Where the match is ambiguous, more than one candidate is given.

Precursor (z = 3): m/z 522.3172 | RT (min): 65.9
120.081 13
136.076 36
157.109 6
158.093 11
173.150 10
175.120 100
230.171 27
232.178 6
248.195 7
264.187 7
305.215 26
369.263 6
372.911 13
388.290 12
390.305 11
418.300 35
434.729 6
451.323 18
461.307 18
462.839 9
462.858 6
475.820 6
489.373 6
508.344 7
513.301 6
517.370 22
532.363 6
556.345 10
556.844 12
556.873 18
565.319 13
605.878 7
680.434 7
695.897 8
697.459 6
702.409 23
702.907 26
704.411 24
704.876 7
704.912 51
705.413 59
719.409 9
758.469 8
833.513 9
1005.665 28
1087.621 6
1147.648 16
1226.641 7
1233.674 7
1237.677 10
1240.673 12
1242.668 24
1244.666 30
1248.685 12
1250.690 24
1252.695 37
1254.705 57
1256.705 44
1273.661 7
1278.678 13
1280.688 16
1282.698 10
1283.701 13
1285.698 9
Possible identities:
1. [+304.2071]-LVYK[+304.2071]YDR | 0.95
Mass error: +1.8 ppm
Intensity explained: 28%
Cleavages seen: 5 of 6
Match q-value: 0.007
Identified fragments: {"y1": 175.120, "y6": 1147.648, "b1": 418.300, "b2": 517.370, "b3": 680.434, "b4(2+)": 556.873, "y1-H2O": 157.109, "y1-NH3": 158.093, "y6-H2O(2+)": 565.319, "a1": 390.305, "a2": 489.373, "imm. Y": 136.076, "tag ion": 305.215}

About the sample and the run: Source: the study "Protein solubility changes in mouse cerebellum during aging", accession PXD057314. Source species: Mus musculus. The study examines how protein solubility in mouse cerebellum changes with age, profiling soluble and insoluble (insolubilome) tissue fractions. Samples were pooled in one 18-plex TMT set, and each run is one basic pH reverse phase fraction of that pooled mix. Sample conditions: run type: fraction series; material: cerebellum; fraction: 30. For digestion, trypsin was used. The spectra come from Orbitrap Exploris 480, and fragmentation was by HCD.